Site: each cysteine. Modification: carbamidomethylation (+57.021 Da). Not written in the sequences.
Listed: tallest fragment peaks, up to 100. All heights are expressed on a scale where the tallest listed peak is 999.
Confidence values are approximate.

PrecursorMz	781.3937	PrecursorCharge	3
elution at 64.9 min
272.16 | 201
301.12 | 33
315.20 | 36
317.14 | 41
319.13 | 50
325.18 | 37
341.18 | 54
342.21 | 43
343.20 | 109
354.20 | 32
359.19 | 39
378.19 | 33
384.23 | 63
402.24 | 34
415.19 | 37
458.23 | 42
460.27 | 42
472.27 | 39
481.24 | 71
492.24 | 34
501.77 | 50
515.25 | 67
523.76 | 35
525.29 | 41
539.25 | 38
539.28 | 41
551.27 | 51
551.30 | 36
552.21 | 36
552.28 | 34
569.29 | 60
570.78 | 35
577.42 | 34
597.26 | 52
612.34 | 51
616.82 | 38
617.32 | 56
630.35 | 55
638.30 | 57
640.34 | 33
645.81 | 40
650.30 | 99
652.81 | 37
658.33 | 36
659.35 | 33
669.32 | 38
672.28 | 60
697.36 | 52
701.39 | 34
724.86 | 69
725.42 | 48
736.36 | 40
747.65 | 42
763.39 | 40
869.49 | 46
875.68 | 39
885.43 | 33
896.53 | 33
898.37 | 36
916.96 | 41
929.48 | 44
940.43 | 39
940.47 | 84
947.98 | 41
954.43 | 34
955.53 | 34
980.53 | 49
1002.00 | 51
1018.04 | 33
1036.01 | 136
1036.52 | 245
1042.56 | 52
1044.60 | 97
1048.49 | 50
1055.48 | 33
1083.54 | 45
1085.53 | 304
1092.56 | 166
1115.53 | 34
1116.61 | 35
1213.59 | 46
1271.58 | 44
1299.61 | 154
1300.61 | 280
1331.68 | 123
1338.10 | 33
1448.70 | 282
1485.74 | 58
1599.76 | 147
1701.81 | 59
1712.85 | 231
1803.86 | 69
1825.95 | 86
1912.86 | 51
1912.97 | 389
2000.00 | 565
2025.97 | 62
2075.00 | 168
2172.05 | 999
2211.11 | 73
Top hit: TGIASSILDAISQGSESQHALEK (0.99)
Formula: C98H164N28O38
Precursor error: -7.2 ppm
Intensity explained: 40%
Cleavages seen: 12 of 22
Source protein: Ribonucleoprotein PTB-binding 2 (RAVER2, Q9HCJ3)
Protein's organism: Homo sapiens
Observed mass: 2341.159 Da
Explained peaks:
  272.16 b(3)
  343.20 b(4)
  354.20 y(6)-18^2
  359.19 IASS internal
  460.27 y(4)
  612.34 b(7)-18
  630.35 b(7)
  725.42 b(8)-18
  929.48 b(10)
  947.98 y(18)-18^2
  1036.01 y(20)^2
  1036.52 y(20)^2 M+1
  1042.56 b(11)
  1083.54 y(21)-18^2
  1085.53 y(10)
  1092.56 y(21)^2
  1213.59 y(11)
  1300.61 y(12)
  1599.76 y(15)
  1712.85 y(16)
  1825.95 y(17)
  1912.97 y(18)
  2000.00 y(19)

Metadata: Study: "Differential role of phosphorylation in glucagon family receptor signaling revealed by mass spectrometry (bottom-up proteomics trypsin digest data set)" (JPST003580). Species: Homo sapiens. The sample: strain: FreeStyle 293-F; material: cells; treatment: biotinylated GCGR antagonist; dose: 1 µM; time: 10 min. The protease here was trypsin.